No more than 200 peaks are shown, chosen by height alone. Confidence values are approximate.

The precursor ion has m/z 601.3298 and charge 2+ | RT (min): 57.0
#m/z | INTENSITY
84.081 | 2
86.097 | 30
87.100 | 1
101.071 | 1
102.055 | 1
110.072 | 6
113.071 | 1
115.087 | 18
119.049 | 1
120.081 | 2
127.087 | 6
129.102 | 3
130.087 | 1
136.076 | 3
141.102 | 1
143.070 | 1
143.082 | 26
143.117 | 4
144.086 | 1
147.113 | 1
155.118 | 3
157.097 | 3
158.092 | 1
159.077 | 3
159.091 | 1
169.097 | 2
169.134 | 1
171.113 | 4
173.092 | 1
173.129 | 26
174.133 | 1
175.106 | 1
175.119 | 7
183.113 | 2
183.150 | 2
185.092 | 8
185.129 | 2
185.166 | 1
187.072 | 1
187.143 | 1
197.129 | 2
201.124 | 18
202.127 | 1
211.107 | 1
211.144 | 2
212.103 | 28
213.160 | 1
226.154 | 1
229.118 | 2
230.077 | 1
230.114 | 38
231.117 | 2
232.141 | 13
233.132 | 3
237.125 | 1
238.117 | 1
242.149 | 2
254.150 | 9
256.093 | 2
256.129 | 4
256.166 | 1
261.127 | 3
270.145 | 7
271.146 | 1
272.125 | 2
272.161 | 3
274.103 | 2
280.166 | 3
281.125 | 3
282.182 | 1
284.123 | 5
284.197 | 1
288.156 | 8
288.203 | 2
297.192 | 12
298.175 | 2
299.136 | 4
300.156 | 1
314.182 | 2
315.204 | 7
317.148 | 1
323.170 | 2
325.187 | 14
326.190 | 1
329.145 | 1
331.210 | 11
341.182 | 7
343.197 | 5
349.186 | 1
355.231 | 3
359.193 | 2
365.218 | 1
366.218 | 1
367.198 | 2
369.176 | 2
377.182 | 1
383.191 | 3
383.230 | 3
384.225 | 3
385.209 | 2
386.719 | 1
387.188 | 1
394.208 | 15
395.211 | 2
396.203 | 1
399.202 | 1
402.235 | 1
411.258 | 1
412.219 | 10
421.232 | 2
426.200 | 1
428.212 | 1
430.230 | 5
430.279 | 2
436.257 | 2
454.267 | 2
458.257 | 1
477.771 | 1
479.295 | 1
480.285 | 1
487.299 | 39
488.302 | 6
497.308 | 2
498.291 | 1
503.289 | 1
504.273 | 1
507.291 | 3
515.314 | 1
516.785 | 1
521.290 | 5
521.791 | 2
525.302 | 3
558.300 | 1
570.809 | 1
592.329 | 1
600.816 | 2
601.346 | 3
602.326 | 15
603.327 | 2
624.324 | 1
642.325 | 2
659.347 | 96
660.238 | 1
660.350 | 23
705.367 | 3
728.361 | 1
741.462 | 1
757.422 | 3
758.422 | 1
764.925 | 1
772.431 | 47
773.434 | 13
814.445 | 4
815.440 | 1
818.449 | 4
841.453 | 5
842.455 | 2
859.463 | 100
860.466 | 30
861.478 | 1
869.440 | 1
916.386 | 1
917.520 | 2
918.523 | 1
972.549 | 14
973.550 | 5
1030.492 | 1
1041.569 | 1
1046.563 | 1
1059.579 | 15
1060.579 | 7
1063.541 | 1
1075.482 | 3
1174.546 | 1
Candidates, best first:
  AASLTVGDGVVGR (prob. 0.99)
Elemental formula: C50H88N16O18
Theoretical neutral mass: 1200.6463 Da
Precursor error: -1.0 ppm
Bonds covered: 9 of 12
From protein: Elongation factor Ts (tsf, A0A9W6LSS5)
Protein positions: 142-154
Observed mass: 1200.645 Da
Ion assignments:
175.12  y1
232.14  y2
331.21  y3
430.28  y4
487.30  y5
659.35  y7
859.46  y9
430.23  y9(2+)
972.55  y10
1059.58  y11
143.08  b2
230.11  b3
343.20  b4
158.09  y1-17
314.18  y3-17
642.33  y7-17
841.45  y9-18
421.23  y9-18(2+)
477.77  y10-18(2+)
1041.57  y11-18
521.29  y11-18(2+)
212.10  b3-18
325.19  b4-18
525.30  b6-18
115.09  a2
315.20  a4
592.33  precursor-18(2+)
129.10  int VG-28
157.10  int VG
159.08  int AS
173.13  int SL-28
183.11  int SL-18
201.12  int SL
230.08  int GDG
254.15  int ASL-18
256.17  int GVV
272.13  int VGD
272.16  int ASL
329.15  int VGDG
86.10  imm. L/I
87.10  imm. L/I M+1
144.09  b2 M+1
174.13  int SL-28 M+1
202.13  int SL M+1
231.12  b3 M+1
326.19  b4-18 M+1
488.30  y5 M+1
521.79  y11-18(2+) M+1
660.35  y7 M+1
842.46  y9-18 M+1
860.47  y9 M+1
973.55  y10 M+1
1060.58  y11 M+1
Probable co-eluting peptide: DGTLGPSVADIR/2 at m/z 600.81, with b3 274.10, y2 288.20, b4 387.19, y7 757.42, y8 814.45

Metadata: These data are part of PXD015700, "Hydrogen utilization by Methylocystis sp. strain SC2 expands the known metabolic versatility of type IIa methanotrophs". Derived from Methylocystis hydrogenophila. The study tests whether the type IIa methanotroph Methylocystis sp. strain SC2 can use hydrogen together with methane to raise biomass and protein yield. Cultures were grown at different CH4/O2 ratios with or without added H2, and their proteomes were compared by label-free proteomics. Recorded for this sample: strain: SC2; material: cells. Proteins were digested with trypsin. The spectra were recorded on Q Exactive.